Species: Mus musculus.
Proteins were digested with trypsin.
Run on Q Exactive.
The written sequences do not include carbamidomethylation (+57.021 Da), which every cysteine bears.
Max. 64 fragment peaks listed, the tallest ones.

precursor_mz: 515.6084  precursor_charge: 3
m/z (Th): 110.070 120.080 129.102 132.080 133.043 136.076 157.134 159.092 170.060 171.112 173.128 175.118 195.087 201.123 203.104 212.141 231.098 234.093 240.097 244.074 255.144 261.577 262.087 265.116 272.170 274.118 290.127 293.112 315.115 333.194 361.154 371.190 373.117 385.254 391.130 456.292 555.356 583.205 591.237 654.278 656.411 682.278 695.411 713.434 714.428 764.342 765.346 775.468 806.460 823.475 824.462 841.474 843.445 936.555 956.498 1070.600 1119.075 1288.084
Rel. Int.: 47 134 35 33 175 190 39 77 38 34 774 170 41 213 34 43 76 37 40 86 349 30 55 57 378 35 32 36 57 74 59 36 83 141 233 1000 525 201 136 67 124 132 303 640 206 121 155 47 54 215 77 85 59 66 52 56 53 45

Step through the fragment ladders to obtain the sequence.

The precursor ion (m/z 515.6084, charge 3+) has a neutral mass of 1543.803 Da.

y-ion series, C-terminus onward, starting at 19.018 (water plus a proton):
y1 175.118: +156.100 = R
y2 272.170: +97.052 = P
y3 385.254: +113.084 = L/I
y4 456.292: +71.038 = A
y5 555.356: +99.064 = V
y6 656.411: +101.055 = T
y7 713.434: +57.023 = G
y8 841.474: +128.040 = Q
Going from the last y ion to the whole peptide (MH+): 703.34 = an unread stretch

b ladder as read from the N-terminus, with a proton (1.007) as the base:
b2 201.123: +200.116 = possibly L/I + S, or T + V
b3 361.154: +160.031 = C(+57.02)
b5 591.237: +230.083 = possibly E + T

b 591.237 plus y 841.474 differs from the neutral mass plus two protons by 113.11 = L/I

So far the sequence reads <200.116>C<230.083>LQGTVALPR, with masses in place of the unread parts. Any L could be I.

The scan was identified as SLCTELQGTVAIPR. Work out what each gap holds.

- SL: calculated 200.116, observed 200.116
- TE: calculated 230.090, observed 230.083
The whole peptide comes to 1543.803 Da, against 1543.803 measured.

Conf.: 0.99
Peak labels:
| m/z | ion |
|---|---|
| 456.29 | y4 |
| 173.13 | a2 |
| 713.43 | y7 |
| 555.36 | y5 |
| 272.17 | y2 |
| 255.14 | y2-NH3 |
| 695.41 | y7-H2O |
| 823.48 | y8-H2O |
| 201.12 | b2 |
| 133.04 | immonium C(cam) |
| 175.12 | y1 |
| 385.25 | y3 |
| 591.24 | b5 |
| 656.41 | y6 |
| 841.47 | y8 |
| 824.46 | y8-NH3 |
| 231.10 | int TE |
| 936.56 | y9-H2O |
| 361.15 | b3 |
| 371.19 | int ELQ |
| 274.12 | int LC |
| 171.11 | int VA |